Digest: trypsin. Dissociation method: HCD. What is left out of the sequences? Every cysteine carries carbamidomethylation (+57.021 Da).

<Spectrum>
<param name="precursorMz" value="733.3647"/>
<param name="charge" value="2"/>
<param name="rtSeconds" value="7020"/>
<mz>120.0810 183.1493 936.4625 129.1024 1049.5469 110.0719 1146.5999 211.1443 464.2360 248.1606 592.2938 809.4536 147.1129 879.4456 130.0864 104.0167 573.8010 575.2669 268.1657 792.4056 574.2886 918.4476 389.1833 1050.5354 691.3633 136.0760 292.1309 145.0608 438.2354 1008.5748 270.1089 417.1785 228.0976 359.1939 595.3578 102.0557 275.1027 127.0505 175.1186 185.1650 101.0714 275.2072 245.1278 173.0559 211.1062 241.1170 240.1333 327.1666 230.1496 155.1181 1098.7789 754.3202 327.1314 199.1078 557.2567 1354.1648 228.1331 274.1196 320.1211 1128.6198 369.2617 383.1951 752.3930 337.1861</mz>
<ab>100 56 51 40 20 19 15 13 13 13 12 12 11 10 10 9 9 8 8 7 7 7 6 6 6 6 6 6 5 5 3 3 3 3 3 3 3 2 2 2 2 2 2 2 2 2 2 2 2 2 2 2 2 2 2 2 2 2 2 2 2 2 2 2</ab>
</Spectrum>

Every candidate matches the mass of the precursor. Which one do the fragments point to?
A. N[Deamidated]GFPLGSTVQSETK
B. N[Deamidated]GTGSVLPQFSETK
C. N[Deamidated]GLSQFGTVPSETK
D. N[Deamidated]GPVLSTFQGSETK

N[Deamidated]GFPLGSTVQSETK, listed as A.

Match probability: 0.99
Annotation:
Q immonium	101.0714
E immonium	102.0557
F immonium	120.0810
y1-H2O	129.1024
y1-NH3	130.0864
a2	145.0608
y1	147.1129
b2	173.0559
internal PL-CO	183.1493
internal PL	211.1443
internal VQ	228.1331
y2-H2O	230.1496
internal FP	245.1278
y2	248.1606
internal PLG	268.1657
a3	292.1309
b3	320.1211
y3-H2O	359.1939
a4	389.1833
b4	417.1785
y4	464.2360
y11²⁺	573.8010
y5-H2O	574.2886
y5-NH3	575.2669
y5	592.2938
y6	691.3633
y7	792.4056
y8	879.4456
y9-H2O	918.4476
y9	936.4625
y10	1049.5469
y11	1146.5999